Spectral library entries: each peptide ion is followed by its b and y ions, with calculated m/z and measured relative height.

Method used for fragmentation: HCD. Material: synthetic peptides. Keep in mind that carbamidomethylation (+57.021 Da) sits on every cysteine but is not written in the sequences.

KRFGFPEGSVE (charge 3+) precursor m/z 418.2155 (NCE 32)
148.060 100 y1+
247.129 4 y2+
285.203 2 b2+
318.684 4 b5++
367.211 8 b6++
431.732 8 b7++
489.293 2 b4+
503.759 17 b9++
553.293 2 b10++
636.362 25 b5+
733.414 1 b6+
862.457 7 b7+
919.478 8 b8+
1006.510 10 b9+

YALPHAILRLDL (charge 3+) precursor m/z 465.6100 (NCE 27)
132.102 33 y1+
235.108 34 b2+
291.655 15 b5++
475.793 60 y8++
524.319 100 y9++
580.861 33 y10++
616.380 53 y11++
629.398 17 y5+
742.482 17 y6+
813.519 42 y7+

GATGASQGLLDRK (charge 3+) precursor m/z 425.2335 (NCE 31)
129.066 32 b2+
147.113 27 y1+
152.111 9 y2++
230.114 19 b3+
266.166 12 y4++
303.214 29 y2+
322.708 6 y5++
351.219 6 y6++
358.172 4 b5+
418.241 36 y3+
458.764 43 y8++
494.283 38 y9++
522.793 100 y10++
531.325 75 y4+
573.317 61 y11++
644.409 14 y5+
701.430 57 y6+
829.489 15 y7+
916.521 11 y8+

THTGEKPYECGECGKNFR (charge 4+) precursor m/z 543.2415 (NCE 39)
175.119 69 y1+
239.114 100 b2+
322.187 27 y2+
340.162 10 b3+
391.192 14 y6++
436.230 44 y3+
484.224 11 y8++
506.215 5 y12+++
526.226 12 b5+
564.240 24 y9++
564.325 12 y4+
621.347 40 y5+
628.761 24 y10++
654.321 6 b6+
710.293 28 y11++
758.819 41 y12++
781.377 50 y6+
910.420 6 y7+
967.441 25 y8+
1043.479 5 b9+
1127.472 28 y9+
1256.515 11 y10+

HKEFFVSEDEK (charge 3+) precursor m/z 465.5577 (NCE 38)
147.113 31 y1+
266.161 24 b2+
271.640 6 b4++
276.155 60 y2+
345.174 8 b5++
391.182 41 y3+
395.204 12 b3+
438.224 1 b7++
520.225 15 y4+
542.272 14 b4+
607.257 100 y5+
689.341 18 b5+
706.325 25 y6+
788.409 3 b6+
853.394 2 y7+

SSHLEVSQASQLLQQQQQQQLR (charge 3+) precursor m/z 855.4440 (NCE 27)
175.119 67 y1+
288.203 51 y2+
312.130 13 b3+
336.693 4 y5++
416.262 64 y3+
425.214 16 b4+
434.712 9 b8++
464.752 7 y7++
470.230 25 b9++
513.746 19 b10++
528.781 15 y8++
544.320 72 y4+
554.257 28 b5+
577.775 39 b11++
592.810 24 y9++
634.318 93 b12++
649.352 10 y10++
653.325 51 b6+
672.379 72 y5+
690.859 22 b13++
705.894 7 y11++
740.357 14 b7+
754.889 16 b14++
769.924 5 y12++
800.437 76 y6+
818.918 19 b15++
868.416 27 b8+
882.947 12 b16++
928.496 86 y7+
939.453 53 b9+
946.977 28 b17++
956.503 5 y16++
1011.006 9 b18++
1026.485 22 b10+
1056.554 92 y8+
1075.035 8 b19++
1139.065 7 b20++
1154.544 45 b11+
1184.613 100 y9+
1195.607 8 b21++
1195.630 8 y20++
1267.628 55 b12+
1297.697 40 y10+
1380.712 50 b13+
1410.781 10 y11+
1508.770 19 b14+
1636.829 8 b15+

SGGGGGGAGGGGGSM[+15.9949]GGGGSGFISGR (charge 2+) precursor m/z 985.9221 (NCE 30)
145.061 2 b2+
175.119 18 y1+
202.082 3 b3+
232.140 39 y2+
259.104 4 b4+
316.125 3 b5+
319.172 100 y3+
373.147 4 b6+
430.168 8 b7+
432.257 44 y4+
501.205 13 b8+
558.227 5 b9+
579.325 13 y5+
615.248 5 b10+
636.346 27 y6+
672.270 3 b11+
678.802 3 y16++
707.312 4 y17++
723.378 17 y7+
729.291 3 b12+
735.823 5 y18++
771.342 5 y19++
780.400 20 y8+
786.312 5 b13+
799.852 5 y20++
828.363 7 y21++
837.421 25 y9+
885.385 5 y23++
894.443 22 y10+
913.895 3 y24++
951.464 56 y11+
1020.380 4 b15+
1098.500 12 y12+
1185.532 11 y13+
1242.553 10 y14+
1299.575 13 y15+
1356.596 16 y16+
1413.618 18 y17+
1470.639 33 y18+
1541.676 7 y19+

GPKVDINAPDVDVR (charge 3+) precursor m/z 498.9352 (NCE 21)
155.081 1 b2+
244.645 1 y4++
274.187 17 y2+
283.176 2 b3+
305.682 1 b6++
350.685 100 y6++
362.703 33 b7++
382.245 1 b4+
386.203 11 y7++
389.214 8 y3+
398.222 20 b8++
443.225 1 y8++
446.748 1 b9++
488.283 11 y4+
497.272 6 b5+
499.767 1 y9++
504.261 1 b10++
603.310 22 y5+
610.356 13 b6+
700.362 93 y6+
724.399 30 b7+
771.400 7 y7+
795.436 39 b8+
885.442 1 y8+

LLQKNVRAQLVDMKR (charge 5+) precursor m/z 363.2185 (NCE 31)
175.119 81 y1+
217.631 100 y3++
227.175 6 b2+
275.144 5 y4++
303.214 88 y2+
324.679 6 y5++
405.905 2 y10+++
434.254 40 y3+
443.919 3 y11+++
486.617 14 y12+++
526.322 23 b9++
549.281 83 y4+
558.819 7 y9++
582.864 3 b10++
608.353 13 y10++
648.350 21 y5+
665.375 43 y11++
729.422 5 y12++
761.434 5 y6+
889.492 4 y7+

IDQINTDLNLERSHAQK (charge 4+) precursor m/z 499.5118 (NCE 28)
147.113 43 y1+
229.118 37 b2+
275.171 9 y2+
346.208 9 y3+
357.177 63 b3+
361.528 5 y9+++
399.223 13 y10+++
470.261 20 b4+
471.248 6 y12+++
484.767 41 y8++
509.262 9 y13+++
541.789 91 y9++
584.304 33 b5+
598.331 100 y10++
616.978 7 b16+++
655.844 73 y11++
706.368 70 y12++
763.390 72 y13++
800.378 6 b7+
819.932 36 y14++

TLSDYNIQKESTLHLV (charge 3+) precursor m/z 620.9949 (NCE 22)
118.086 1 y1+
215.139 27 b2+
231.170 1 y2+
302.171 2 b3+
368.229 1 y3+
417.198 1 b4+
463.769 1 y8++
481.313 1 y4+
527.798 1 y9++
580.261 1 b5+
584.340 1 y10++
596.796 1 b10++
640.312 1 b11++
641.362 1 y11++
669.393 1 y6+
694.304 1 b6+
722.893 4 y12++
780.407 5 y13++
798.436 1 y7+
807.388 1 b7+
815.907 2 b14++
823.923 100 y14++
880.465 2 y15++
926.531 1 y8+
1054.589 1 y9+
1279.616 1 b11+